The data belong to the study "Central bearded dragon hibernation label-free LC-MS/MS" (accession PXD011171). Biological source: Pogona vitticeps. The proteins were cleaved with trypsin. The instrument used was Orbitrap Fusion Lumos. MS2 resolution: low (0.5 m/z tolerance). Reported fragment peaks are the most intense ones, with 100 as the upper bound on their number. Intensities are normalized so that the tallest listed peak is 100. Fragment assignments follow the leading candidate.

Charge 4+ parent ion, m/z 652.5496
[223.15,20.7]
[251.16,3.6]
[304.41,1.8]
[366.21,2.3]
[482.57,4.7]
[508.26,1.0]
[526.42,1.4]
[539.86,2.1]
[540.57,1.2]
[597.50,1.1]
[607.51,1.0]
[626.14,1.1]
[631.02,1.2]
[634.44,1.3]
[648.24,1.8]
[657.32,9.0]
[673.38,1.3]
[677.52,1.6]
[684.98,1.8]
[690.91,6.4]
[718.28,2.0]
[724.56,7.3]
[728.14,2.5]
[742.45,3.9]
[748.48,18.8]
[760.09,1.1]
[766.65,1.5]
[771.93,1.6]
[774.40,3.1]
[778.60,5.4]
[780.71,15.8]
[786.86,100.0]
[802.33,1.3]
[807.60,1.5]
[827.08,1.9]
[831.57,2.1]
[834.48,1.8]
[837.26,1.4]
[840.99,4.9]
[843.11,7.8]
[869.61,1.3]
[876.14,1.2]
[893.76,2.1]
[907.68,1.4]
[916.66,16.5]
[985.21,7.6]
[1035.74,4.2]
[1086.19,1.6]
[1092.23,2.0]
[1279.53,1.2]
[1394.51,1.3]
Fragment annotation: y7 2+ at 482.57, y8 2+ at 539.86, y11 2+ at 728.14, y12 2+ at 778.60, y13 2+ at 843.11, y14 2+ at 916.66, y15 2+ at 985.21, y15 3+ at 657.32, y16 2+ at 1035.74, y16 3+ at 690.91, y17 3+ at 724.56, y19 3+ at 786.86, y20 3+ at 840.99, b2 at 251.16, b3 at 366.21, a2 at 223.15, y18 3+ or a7 at 748.48, y19-H2O 3+ or y19-NH3 3+ at 780.71
Assignment: SYDATTHFETTC(+57.02)DDIKDIYRR (confidence 0.99)
Mods: carbamidomethylation on C12 | Chemical formula: C111H167N31O40S | Error: -0.6 ppm | Intensity explained: 82% | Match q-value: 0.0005 | Protein match: Rab GDP dissociation inhibitor (GDI1, A0A6J0TM46) | Position in protein: 403-423 | Organism: Pogona vitticeps | Observed mass: 2606.169 Da | Residues the ladder does not order: T11-D13, I15-R21